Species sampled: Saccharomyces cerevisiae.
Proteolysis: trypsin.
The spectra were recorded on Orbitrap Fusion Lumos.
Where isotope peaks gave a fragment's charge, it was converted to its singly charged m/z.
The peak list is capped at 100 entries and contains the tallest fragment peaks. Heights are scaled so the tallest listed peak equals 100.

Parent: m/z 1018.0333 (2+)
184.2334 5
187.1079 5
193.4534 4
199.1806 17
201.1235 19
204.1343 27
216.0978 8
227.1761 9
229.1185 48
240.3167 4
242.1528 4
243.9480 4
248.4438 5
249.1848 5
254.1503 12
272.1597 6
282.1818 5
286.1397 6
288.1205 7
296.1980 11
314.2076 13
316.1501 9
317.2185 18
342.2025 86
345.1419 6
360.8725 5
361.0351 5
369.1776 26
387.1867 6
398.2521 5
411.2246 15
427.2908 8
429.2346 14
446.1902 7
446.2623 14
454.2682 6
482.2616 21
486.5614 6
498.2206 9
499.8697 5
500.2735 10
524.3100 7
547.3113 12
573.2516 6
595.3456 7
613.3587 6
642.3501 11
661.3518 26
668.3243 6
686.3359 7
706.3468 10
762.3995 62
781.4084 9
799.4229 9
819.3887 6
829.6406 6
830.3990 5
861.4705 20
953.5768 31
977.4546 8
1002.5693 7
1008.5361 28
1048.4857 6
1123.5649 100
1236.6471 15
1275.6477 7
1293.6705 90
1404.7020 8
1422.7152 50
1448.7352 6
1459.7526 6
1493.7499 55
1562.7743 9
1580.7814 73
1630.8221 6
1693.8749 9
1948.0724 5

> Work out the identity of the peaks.
187.1079	y2-17
199.1806	internal LL-28
201.1235	a2
204.1343	y2
216.0978	internal TN
227.1761	internal LL
229.1185	b2
254.1503	internal LSA-18
272.1597	internal LSA
286.1397	internal GID
288.1205	internal SAE
314.2076	a3
317.2185	y3
342.2025	b3
345.1419	internal NTE
429.2346	y4-17
446.1902	internal TNTE
446.2623	y4
524.3100	b5-18
547.3113	y5
595.3456	b6-18
613.3587	b6
661.3518	y6
762.3995	y7
781.4084	b8-18
799.4229	b8
861.4705	y8
1008.5361	y9
1123.5649	y10
1236.6471	y11
1275.6477	y12-18
1293.6705	y12
1404.7020	y13-18
1422.7152	y13
1493.7499	y14
1562.7743	y15-18
1580.7814	y15
1693.8749	y16

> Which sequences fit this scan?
{"IDLLSAEGIDFVTNTEIGK": "99%"}

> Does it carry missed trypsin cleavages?
No missed sites.

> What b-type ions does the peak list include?
b2, b3, b6 and b8.

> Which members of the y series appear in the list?
y2, y3, y4, y5, y6, y7, y8, y9, y10, y11, y12, y13, y14, y15 and y16.